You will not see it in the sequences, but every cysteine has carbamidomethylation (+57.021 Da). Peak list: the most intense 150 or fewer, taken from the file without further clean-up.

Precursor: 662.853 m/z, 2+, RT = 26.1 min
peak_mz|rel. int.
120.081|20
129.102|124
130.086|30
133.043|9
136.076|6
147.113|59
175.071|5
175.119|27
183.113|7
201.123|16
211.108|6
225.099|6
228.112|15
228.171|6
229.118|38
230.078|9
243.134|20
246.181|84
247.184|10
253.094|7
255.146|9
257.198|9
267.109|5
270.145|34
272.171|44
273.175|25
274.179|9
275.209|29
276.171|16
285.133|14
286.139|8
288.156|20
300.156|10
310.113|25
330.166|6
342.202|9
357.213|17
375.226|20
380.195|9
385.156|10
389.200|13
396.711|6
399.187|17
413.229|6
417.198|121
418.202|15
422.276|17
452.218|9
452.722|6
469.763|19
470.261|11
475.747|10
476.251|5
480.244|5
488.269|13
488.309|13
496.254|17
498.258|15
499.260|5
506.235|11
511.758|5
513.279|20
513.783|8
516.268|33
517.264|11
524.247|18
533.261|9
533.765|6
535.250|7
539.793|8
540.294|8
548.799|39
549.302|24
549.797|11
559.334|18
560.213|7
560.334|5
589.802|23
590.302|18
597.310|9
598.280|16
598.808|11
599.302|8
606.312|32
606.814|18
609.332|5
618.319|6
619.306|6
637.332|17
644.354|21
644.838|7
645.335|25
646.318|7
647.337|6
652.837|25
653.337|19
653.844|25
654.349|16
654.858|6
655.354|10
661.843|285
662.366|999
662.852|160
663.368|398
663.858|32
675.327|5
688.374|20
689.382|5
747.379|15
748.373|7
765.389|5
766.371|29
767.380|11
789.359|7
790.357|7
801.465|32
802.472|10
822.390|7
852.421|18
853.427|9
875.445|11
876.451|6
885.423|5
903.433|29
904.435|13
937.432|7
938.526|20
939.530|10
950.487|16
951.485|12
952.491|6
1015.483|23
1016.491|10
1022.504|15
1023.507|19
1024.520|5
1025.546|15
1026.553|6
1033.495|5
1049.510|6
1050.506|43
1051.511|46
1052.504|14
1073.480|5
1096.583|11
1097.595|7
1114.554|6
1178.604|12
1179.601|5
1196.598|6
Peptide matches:
1. LDASHLEHFKK	very strong, 99%
PTMs: none
Formula: C60H93N17O17
Explained intensity: 30%
Protein match: Apolipoprotein M (A0A8P4KDX2)
Position in protein: 143-153
Protein's organism: Dicentrarchus labrax
Termini: one end was not made by the enzyme
Fragment annotation: 147.113 y1; 275.209 y2; 422.276 y3; 559.334 y4; 688.374 y5; 801.465 y6; 938.526 y7; 469.763 y7++; 1025.546 y8; 513.279 y8++; 1096.583 y9; 548.799 y9++; 606.312 y10++; 229.118 b2; 300.156 b3; 524.247 b5; 637.332 b6; 766.371 b7; 903.433 b8; 452.218 b8++; 1050.506 b9; 1178.604 b10; 589.802 b10++; 129.102 y1-H2O; 130.086 y1-NH3; 257.198 y2-H2O; 539.793 y9-H2O++; 597.310 y10-H2O++; 211.108 b2-H2O; 506.235 b5-H2O; 748.373 b7-H2O; 885.423 b8-H2O; 201.123 a2; 496.254 a5; 609.332 a6; 1022.504 a9; 662.852 precursor++; 380.195 int. HLE; 413.229 int. HFK; 120.081 imm F; 452.722 b8++ iso1; 470.261 y7++ iso1; 513.783 y8++ iso1; 540.294 y9-H2O++ iso1; 549.302 y9++ iso1; 560.334 y4 iso1; 590.302 b10++ iso1; 606.814 y10++ iso1; 689.382 y5 iso1; 767.380 b7 iso1; 802.472 y6 iso1; 904.435 b8 iso1; 939.530 y7 iso1; 1023.507 a9 iso1; 1026.553 y8 iso1; 1051.511 b9 iso1; 1097.595 y9 iso1; 1179.601 b10 iso1

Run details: The sample was obtained from Dicentrarchus labrax. Recorded for this sample: material: blood serum. The protease used was trypsin. These spectra were measured on Orbitrap Exploris 480.